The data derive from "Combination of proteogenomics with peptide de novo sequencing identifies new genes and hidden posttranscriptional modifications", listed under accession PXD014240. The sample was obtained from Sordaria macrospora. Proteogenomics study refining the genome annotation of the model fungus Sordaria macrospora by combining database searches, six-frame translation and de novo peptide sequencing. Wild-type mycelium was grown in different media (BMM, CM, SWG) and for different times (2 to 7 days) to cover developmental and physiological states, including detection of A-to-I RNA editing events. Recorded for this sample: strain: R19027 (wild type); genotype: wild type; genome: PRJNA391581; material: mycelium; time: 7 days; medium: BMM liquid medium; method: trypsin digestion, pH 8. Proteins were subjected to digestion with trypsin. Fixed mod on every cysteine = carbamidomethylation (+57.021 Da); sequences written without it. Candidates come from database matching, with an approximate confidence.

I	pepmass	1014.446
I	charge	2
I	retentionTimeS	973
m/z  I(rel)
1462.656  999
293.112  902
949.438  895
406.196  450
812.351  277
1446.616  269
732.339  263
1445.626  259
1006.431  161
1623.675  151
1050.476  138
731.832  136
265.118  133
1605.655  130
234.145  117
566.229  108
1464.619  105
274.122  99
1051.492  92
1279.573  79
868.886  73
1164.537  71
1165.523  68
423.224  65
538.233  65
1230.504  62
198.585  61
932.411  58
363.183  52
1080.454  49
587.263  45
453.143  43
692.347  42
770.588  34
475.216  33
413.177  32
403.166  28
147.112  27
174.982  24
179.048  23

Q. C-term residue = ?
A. K, that is, lysine.

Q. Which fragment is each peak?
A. 147.112 y1 | 234.145 y2 | 363.183 y3 | 692.347 y6 | 949.438 y8 | 475.216 y8++ | 1050.476 y9 | 1164.537 y10 | 1462.656 y13 | 731.832 y13++ | 293.112 b2 | 406.196 b3 | 566.229 b4 | 932.411 y8-NH3 | 1445.626 y13-NH3 | 1605.655 y14-NH3 | 265.118 a2 | 538.233 a4 | 274.122 int. LC | 403.166 int. ELC | 413.177 int. PSNN | 587.263 int. PCSNK

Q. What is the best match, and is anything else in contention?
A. YELCPSNNTPCSNKESK 99%

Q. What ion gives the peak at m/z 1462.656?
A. The peak at m/z 1462.656 is the ion y13, which here means the last 13 residues (PSNNTPCSNKESK), charge 1+.

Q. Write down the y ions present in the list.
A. y1, y2, y3, y6, y8, y9, y10 and y13.